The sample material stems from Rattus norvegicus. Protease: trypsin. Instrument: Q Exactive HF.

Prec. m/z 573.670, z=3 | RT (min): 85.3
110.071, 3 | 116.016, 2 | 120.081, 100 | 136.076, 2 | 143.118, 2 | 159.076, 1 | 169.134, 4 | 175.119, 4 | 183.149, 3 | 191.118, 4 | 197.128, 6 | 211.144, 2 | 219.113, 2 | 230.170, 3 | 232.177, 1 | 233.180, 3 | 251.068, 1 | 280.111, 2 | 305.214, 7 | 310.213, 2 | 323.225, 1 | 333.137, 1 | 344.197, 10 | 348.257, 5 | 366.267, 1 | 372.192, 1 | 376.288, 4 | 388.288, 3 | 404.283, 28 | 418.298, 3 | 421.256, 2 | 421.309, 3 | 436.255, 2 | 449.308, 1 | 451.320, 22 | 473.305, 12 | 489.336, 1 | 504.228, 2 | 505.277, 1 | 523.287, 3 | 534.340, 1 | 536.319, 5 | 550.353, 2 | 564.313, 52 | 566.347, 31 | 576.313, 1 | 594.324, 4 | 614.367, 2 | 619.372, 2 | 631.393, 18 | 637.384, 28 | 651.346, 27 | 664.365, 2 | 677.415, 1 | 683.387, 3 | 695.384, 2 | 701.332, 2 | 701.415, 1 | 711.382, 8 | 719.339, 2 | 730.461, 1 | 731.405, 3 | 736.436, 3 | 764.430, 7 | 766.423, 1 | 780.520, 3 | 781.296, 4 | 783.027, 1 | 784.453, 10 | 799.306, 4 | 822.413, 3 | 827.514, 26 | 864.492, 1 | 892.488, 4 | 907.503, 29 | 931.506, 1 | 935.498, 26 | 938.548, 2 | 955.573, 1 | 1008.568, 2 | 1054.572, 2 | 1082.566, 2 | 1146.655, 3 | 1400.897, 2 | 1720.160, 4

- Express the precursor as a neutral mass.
  The neutral mass is 1717.988 Da, from (m/z − 1.00728) × 3.

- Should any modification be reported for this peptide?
  Yes, as follows: a TMTpro tag on the N-terminus.

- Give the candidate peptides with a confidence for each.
    [TMTpro]-MSAGLQPVPIVFR | 0.99

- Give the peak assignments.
  - Imm-F, 120.081
- b4, 651.346
- y7, 827.514
- y5, 631.393
- whole tag, 305.214
- b5, 764.430
- b6, 892.488
- b3, 594.324
- y1, 175.119
- a5, 736.436
- b2, 523.287
- internal VPI, 310.213
- y8-NH3, 938.548
- b1, 436.255
- y3, 421.256
- y5-NH3, 614.367
- b3-H2O, 576.313
- y6, 730.461
- b2-H2O, 505.277
- y4, 534.340
- y8, 955.573
- a6, 864.492

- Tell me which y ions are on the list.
  y1, y3, y4, y5, y6, y7 and y8.

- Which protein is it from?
  Pyruvate dehydrogenase E1 component subunit beta, mitochondrial (Pdhb, P49432), residues 133 to 145.

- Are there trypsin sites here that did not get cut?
  None were missed.